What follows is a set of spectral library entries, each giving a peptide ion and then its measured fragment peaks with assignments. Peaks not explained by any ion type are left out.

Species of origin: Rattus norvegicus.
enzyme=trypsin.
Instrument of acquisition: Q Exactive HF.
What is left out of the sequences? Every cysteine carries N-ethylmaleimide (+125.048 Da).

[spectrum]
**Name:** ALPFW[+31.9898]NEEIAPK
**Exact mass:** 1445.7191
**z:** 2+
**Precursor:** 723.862
  Peak m/z         RA assignment
--------------------------------
    120.08         28      imm F
    129.10         28     y1-H2O
    130.09          9     y1-NH3
    147.11         28         y1
    157.13         61         a2
    185.13         27         b2
    226.15         23     y2-H2O
    244.16        100         y2
    282.18         16         b3
    315.20         44         y3
    428.28         11         y4
    463.20         13 int. PFW[+31.9898]
    557.33          7         y5
    631.81         43      y10^2
    686.38          7         y6
    706.28          7 int. PFW[+31.9898]NE
    800.42         24         y7
    835.32         13 int. PFW[+31.9898]NEE
   1000.48         16     y8-H2O
   1018.48         17         y8
   1165.55         12         y9
   1262.60         11        y10
P(correct): 90%

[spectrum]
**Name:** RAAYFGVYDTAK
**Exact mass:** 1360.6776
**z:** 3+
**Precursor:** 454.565
  Peak m/z         RA assignment
--------------------------------
    120.08        100      imm F
    129.10         41     y1-H2O
    130.09          7     y1-NH3
    136.08         41      imm Y
    147.11         16         y1
    157.10          4    int. GV
    173.09          3    int. TA
    200.14          4     y2-H2O
    201.12          3     y2-NH3
    218.15         10         y2
    271.18          5         a3
    279.10          6    int. YD
    299.15          2       y5^2
    299.18         13         b3
    319.20         17         y3
    362.13          6 int. YDT-H2O
    380.14          5   int. YDT
    434.25         23         a4
    462.24         56         b4
    579.27          3     y5-H2O
    581.32          8         a5
    597.29         29         y5
    609.31          6         b5
    638.34         11         a6
    666.33         39         b6
    696.35          6         y6
    737.40          7         a7
    753.38         12         y7
    765.40          2         b7
P(correct): 99%